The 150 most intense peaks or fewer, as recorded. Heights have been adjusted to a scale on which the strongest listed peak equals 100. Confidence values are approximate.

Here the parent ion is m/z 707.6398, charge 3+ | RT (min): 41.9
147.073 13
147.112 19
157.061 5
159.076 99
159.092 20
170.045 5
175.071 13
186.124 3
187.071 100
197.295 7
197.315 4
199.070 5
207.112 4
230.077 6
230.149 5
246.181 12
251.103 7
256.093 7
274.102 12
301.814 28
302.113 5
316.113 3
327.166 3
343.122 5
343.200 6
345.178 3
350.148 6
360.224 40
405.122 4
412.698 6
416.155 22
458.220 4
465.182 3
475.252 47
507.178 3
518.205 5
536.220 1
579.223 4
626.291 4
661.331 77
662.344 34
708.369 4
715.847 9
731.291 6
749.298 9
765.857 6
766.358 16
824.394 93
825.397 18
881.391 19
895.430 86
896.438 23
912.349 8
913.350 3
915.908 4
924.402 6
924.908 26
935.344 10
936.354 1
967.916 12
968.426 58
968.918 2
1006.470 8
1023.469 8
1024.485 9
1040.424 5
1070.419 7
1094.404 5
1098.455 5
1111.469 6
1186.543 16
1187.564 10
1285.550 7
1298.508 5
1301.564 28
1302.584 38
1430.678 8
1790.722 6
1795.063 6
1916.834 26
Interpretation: GESSDDTKDYQAYWDNVK
Confidence: very strong
Molecular formula: C91H129N23O36
Monoisotopic mass: 2119.8971 Da
Mass error: +0.2 ppm
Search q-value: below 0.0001
From protein: Phenylalanine--tRNA ligase alpha subunit (SMACR_09396, A0A8S8ZH54)
Protein positions: 296-313
Protein's organism: Sordaria macrospora
Order not shown by the fragments: G1-E2, S4-D6, T7-K8
Fragment ions: b2 (187.071) | a2 (159.076) | y6 (824.394) | y7 (895.430) | y5 (661.331) | y4 (475.252) | y3 (360.224) | y10 (1301.564) | y16-H2O (1916.834) | y7 isotope (896.438) | int(WDN) (416.155) | imm. W (159.092) | y1 (147.112) | y6 isotope (825.397) | y9 (1186.543) | int(SS) (175.071) | y2 (246.181) | b3 (274.102) | y16^2+ (967.916) | b9 (935.344) | y8-NH3 (1006.470) | y8 (1023.469) | b3-H2O (256.093) | y12^2+ (765.857) | y15^2+ (924.402) | int(YW) (350.148) | int(DN) (230.077) | y6^2+ (412.698) | y3-NH3 (343.200) | int(TK) (230.149) | int(WD) (302.113) | int(SS-H2O) (157.061) | b4-H2O (343.122) | int(SSDD) (405.122) | y15-NH3^2+ (915.908) | y4-NH3 (458.220) | int(DTK-H2O) (327.166) | int(DTK) (345.178) | b9 isotope (936.354)

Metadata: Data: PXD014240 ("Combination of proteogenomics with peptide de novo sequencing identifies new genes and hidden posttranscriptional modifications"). Species: Sordaria macrospora. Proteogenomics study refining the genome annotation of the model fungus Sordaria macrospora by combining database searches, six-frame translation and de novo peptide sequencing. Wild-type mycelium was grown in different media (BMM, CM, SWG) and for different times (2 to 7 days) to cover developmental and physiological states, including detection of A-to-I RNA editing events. Experimental condition: strain: R19027 (wild type); genotype: wild type; genome: PRJNA391581; material: mycelium; time: 7 days; medium: BMM liquid medium; method: trypsin digestion, pH 8. Cleavage enzyme: trypsin.